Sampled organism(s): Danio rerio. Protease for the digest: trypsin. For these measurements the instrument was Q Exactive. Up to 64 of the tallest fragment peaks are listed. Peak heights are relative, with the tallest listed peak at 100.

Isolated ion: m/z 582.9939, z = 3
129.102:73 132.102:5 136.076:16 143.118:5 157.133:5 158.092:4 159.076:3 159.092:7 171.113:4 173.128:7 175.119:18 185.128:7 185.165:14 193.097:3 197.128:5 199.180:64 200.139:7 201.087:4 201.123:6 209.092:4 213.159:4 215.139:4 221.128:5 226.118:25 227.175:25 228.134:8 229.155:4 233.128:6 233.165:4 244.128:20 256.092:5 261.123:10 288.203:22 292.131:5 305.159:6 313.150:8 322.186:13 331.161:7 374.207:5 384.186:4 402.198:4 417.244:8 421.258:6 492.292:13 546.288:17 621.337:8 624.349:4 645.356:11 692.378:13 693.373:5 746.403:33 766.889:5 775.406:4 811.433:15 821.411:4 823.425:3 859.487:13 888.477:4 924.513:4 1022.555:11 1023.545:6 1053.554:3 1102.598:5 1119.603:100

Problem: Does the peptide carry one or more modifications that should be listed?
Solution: The answer is no.

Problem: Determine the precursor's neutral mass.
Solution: Using (m/z − 1.00728) × 3, the mass is 1745.960 Da.

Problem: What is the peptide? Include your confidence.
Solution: {"ILASDKPYITVEELR": "99%"}

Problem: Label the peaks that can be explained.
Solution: [(136.076, "imm Y"), (157.133, "internal LA-28"), (158.092, "y1-17"), (159.076, "internal AS"), (173.128, "internal TV-28"), (175.119, "y1"), (185.128, "internal LA"), (197.128, "internal IT-18"), (199.180, "a2"), (201.123, "internal TV"), (215.139, "internal IT"), (227.175, "b2"), (233.128, "internal PY-28"), (244.128, "internal DK"), (261.123, "internal PY"), (288.203, "y2"), (313.150, "internal SDK-18"), (331.161, "internal SDK"), (374.207, "internal PYI"), (402.198, "internal ASDK"), (417.244, "y3"), (546.288, "y4"), (624.349, "y10^2+"), (645.356, "y5"), (746.403, "y6"), (859.487, "y7"), (888.477, "b8"), (1022.555, "y8"), (1119.603, "y9")]

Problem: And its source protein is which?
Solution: Actinin alpha 3b (actn3b, Q8AX99), residues 841 to 855.

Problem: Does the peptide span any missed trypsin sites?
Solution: It has none.

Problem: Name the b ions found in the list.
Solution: b2 and b8.